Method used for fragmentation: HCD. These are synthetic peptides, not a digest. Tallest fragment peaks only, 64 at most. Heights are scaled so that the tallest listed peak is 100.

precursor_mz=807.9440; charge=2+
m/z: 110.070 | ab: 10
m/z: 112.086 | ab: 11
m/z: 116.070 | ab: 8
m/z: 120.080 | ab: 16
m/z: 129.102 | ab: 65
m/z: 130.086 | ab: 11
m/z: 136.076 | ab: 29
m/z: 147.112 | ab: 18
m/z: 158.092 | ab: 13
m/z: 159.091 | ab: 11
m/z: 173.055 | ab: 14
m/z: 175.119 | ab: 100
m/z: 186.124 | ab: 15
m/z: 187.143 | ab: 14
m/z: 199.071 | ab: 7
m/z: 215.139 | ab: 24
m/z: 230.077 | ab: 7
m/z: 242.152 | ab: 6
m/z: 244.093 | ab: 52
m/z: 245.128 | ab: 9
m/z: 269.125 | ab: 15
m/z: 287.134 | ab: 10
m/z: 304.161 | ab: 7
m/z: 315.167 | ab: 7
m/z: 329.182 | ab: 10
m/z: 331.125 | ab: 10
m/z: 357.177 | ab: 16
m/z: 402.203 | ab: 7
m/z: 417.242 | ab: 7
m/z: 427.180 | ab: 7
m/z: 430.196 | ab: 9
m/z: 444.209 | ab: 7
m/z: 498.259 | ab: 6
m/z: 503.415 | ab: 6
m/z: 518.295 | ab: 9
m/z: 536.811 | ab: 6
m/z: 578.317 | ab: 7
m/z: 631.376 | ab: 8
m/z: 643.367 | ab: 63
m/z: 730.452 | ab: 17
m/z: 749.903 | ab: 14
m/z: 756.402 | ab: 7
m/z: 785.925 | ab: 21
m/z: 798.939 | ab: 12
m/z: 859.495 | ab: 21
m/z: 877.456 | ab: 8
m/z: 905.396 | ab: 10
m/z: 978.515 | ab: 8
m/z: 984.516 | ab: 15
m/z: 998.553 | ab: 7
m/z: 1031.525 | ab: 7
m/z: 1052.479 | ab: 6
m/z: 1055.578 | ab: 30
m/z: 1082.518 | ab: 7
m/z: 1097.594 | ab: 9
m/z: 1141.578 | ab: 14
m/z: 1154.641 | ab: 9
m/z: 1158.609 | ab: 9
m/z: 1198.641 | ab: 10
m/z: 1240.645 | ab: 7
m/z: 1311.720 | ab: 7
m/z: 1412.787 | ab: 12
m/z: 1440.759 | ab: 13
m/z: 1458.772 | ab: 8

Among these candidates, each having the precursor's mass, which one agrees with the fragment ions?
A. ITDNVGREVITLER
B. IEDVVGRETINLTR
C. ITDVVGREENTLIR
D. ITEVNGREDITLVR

ITDNVGREVITLER, choice A.

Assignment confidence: near certain
Peaks accounted for:
imm(R-17)	112.086
y1-17	158.092
y1	175.119
a2	187.143
b2	215.139
internal DN	230.077
y2-17	287.134
y2	304.161
internal TDN	331.125
y3	417.242
b4-17	427.180
internal TDNV	430.196
b4	444.209
y4	518.295
y9^2+	536.811
y5	631.376
y11^2+	643.367
y6	730.452
b7	756.402
p-18^2+	798.939
y7	859.495
b9	984.516
y8-17	998.553
y9-17	1055.578
b10	1097.594
y10-17	1154.641
b11	1198.641
b12	1311.720
b13	1440.759